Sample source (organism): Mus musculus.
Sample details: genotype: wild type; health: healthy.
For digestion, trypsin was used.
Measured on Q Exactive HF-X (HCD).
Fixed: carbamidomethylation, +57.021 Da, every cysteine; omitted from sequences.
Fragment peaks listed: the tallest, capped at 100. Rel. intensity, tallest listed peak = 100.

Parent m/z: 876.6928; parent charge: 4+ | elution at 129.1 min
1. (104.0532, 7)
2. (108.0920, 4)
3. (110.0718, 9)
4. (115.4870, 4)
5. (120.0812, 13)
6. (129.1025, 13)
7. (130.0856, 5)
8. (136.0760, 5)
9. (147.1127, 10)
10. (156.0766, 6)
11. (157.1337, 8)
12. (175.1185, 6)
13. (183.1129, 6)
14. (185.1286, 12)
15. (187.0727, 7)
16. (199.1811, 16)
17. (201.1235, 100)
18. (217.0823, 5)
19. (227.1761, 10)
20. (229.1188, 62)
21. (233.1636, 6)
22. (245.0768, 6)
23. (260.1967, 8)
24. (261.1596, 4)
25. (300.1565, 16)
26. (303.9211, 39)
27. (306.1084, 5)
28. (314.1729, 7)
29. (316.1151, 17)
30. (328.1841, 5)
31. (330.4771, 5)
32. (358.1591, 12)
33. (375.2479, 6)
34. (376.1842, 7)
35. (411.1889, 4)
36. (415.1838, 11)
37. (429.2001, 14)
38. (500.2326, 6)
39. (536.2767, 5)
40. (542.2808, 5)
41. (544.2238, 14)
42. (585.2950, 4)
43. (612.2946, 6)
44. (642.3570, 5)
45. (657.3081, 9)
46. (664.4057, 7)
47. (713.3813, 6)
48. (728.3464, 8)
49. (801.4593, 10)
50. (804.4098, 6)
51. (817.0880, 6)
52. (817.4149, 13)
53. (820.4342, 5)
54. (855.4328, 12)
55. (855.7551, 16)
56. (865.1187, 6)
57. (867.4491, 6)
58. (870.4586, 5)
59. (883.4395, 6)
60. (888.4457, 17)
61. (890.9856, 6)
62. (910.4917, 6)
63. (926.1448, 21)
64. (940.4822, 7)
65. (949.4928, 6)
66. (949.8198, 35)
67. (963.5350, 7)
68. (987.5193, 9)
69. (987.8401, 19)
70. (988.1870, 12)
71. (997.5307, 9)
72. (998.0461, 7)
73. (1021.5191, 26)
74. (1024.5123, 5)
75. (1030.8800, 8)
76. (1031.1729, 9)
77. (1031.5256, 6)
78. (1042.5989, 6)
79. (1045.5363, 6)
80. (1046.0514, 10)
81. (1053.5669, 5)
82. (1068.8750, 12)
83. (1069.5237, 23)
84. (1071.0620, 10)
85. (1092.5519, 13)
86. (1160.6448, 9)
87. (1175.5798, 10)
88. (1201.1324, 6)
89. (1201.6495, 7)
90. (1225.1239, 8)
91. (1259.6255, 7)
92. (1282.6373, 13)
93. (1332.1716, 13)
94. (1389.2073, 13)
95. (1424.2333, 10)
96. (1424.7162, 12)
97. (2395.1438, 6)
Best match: DLADELALVDVMEDKLKGEMMDLQHGSLFLK, confident
Formula: C153H251N37O50S3
Error: +0.7 ppm
Share of listed intensity explained: 56%
Backbone bonds with an ion: 17 of 30
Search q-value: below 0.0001
Protein: L-lactate dehydrogenase A chain (Ldha, P06151)
Species: Mus musculus
Fragment ions:
147.11 y1
260.20 y2
664.41 y6
801.46 y7
1042.60 y9
867.45 y15++
1045.54 y18++
1175.58 y20++
1225.12 y21++
817.09 y21+++
1282.64 y22++
855.43 y22+++
1332.17 y23++
888.45 y23+++
926.14 y24+++
1424.23 y25++
949.82 y25+++
987.52 y26+++
1068.88 y28+++
1092.55 y29+++
229.12 b2
300.16 b3
415.18 b4
544.22 b5
657.31 b6
728.35 b7
129.10 y1-H2O
130.09 y1-NH3
201.12 a2
157.13 internal LA-CO
185.13 internal LA
187.07 internal AD
217.08 internal DE-CO
233.16 internal LF-CO
245.08 internal DE
261.16 internal LF
314.17 internal ELA
316.12 internal ADE
358.16 internal DEL
429.20 internal LADE
104.05 immonium M
110.07 immonium H
120.08 immonium F